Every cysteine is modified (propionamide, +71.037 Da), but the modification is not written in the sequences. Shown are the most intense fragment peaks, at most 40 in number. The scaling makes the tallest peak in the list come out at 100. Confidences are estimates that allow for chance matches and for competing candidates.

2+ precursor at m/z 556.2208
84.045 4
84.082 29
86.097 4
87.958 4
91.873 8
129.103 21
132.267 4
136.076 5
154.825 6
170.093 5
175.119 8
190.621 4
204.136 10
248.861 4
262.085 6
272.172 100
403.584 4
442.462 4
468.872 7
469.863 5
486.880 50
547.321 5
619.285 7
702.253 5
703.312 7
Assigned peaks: 175.119 y1 +R, 272.172 y2 +P, 703.312 y6, 262.085 b2 +NM[Oxidation]
Assignment: NM[Oxidation]M[Oxidation]AACDPR (0.99)
PTMs: oxidation on M2 and oxidation on M3
Elemental formula: C41H70N14O16S3
Share of listed intensity explained: 38%
Backbone bonds with an ion: 4 of 8
Neutral mass: 1110.427 Da

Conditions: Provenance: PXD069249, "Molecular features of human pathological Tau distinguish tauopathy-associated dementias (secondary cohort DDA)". The biological material was derived from Homo sapiens. The sample: material: brain tissue, Brodmann area 39; extract: sarkosyl-insoluble fraction; clinical group: progressive supranuclear palsy. Digestion enzyme: trypsin. Instrument and fragmentation method: Q Exactive HF, HCD.